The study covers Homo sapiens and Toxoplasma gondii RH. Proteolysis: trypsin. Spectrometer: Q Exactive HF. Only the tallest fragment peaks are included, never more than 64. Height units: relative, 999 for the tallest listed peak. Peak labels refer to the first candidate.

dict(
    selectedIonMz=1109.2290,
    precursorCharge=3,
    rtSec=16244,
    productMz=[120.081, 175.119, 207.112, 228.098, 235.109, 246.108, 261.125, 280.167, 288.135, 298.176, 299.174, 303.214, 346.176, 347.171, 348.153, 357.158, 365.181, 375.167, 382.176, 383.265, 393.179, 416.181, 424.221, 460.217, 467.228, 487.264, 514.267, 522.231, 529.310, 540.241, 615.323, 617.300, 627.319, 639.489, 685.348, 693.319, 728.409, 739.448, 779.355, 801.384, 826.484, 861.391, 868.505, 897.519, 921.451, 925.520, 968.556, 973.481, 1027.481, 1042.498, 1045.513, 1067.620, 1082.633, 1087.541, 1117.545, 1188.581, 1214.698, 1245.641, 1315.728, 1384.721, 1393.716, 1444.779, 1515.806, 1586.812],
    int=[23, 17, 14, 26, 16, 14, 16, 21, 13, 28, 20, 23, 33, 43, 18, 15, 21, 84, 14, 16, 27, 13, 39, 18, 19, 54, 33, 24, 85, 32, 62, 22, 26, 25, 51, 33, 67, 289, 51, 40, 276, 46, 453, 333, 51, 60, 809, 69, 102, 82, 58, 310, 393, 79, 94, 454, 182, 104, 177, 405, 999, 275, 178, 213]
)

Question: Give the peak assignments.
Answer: imm(F) 120.081, y1 175.119, SF-CO internal 207.112, b3-H2O 228.098, SF internal 235.109, b3 246.108, PSL-H2O internal 280.167, PSL internal 298.176, y2 303.214, a4 365.181, b4-H2O 375.167, SFF internal 382.176, b4 393.179, GETQ internal 416.181, b5-H2O 522.231, y4 529.310, b5 540.241, y6 739.448, y7 826.484, y8 897.519, y9 968.556, y10 1067.620, y23++ 1188.581, y11 1214.698, y12 1315.728, y27-H2O++ 1384.721, y27++ 1393.716, y13 1444.779, y14 1515.806

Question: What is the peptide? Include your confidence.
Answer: SASFFPSLLSGETQEGTAAETFVAASPLPEKR - firm, 99%

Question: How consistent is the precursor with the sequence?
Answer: Calculated m/z 1109.2244 implies an error of +4.1 ppm.

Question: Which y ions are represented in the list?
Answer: y1, y2, y4, y6, y7, y8, y9, y10, y11, y12, y13, y14, y23 and y27.

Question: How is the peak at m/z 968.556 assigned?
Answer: For m/z 968.556, the assignment is y9: the last 9 residues (AASPLPEKR), charge 1+.

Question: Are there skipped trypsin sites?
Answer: 1 left uncut: after K31.